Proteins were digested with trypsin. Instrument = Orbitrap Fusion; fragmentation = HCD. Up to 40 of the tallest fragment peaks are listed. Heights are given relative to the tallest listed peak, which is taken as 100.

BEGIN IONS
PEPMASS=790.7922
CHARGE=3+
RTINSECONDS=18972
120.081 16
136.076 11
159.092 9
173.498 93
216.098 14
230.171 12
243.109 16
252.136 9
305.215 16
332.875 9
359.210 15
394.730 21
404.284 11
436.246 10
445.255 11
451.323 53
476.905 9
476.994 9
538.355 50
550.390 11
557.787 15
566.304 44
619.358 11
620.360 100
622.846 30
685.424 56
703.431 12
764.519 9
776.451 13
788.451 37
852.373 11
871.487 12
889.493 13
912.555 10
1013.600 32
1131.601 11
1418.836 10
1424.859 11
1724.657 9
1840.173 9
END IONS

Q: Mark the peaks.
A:
451.323 → y1
538.355 → y2
685.424 → y3
912.555 → y5
1013.600 → y6
620.360 → b3
788.451 → b5
889.493 → b6
1131.601 → b8
871.487 → b6-H2O
216.098 → int TN
243.109 → int QN
120.081 → imm. F
305.215 → cleaved tag

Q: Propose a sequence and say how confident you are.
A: (+304.21)-SLDPATQNLITNIFSK(+304.21)
Chance of being right: 99%

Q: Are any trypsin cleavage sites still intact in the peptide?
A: Missed cleavages: none.

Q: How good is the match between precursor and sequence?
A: Error in ppm: +4.1 (calculated m/z 790.7890).

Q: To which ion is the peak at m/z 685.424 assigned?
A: The peak at m/z 685.424 belongs to y3, i.e. the last 3 residues (FSK), charge 1+.